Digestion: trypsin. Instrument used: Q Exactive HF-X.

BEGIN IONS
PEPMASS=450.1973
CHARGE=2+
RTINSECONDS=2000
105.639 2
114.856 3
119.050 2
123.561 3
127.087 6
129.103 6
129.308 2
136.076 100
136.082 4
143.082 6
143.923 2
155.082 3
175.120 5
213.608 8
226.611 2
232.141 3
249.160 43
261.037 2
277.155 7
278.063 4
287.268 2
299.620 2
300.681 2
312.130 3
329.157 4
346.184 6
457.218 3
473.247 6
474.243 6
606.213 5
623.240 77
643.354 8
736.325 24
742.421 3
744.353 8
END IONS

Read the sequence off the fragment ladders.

The precursor has m/z 450.1973 and charge 2+, which gives a neutral mass of 898.380 Da.

The y ladder begins at 19.018 (water plus a proton) and is read from the C-terminus:
y1 175.120: +156.102 = R
y2 232.141: +57.021 = G
y3 346.184: +114.043 = N
y4 474.243: +128.059 = Q
y5 623.240: +148.997 = C(+45.99)
y6 736.325: +113.085 = L/I
From the end of the y ladder to the whole peptide (MH+): 163.06 = Y

The peptide that matches is YLC[Methylthio]QNGR, with a calculated mass of 898.379 Da. The steps do not tell L from I, so the letters chosen there are not shown by the ladders.

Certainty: high, 99%
What each peak is: Imm-Y = 136.076; y1 = 175.120; y2 = 232.141; a2 = 249.160; b2 = 277.155; internal C[Methylthio]Q = 278.063; y3-NH3 = 329.157; y3 = 346.184; y4-NH3 = 457.218; y4 = 474.243; y5-NH3 = 606.213; y5 = 623.240; y6 = 736.325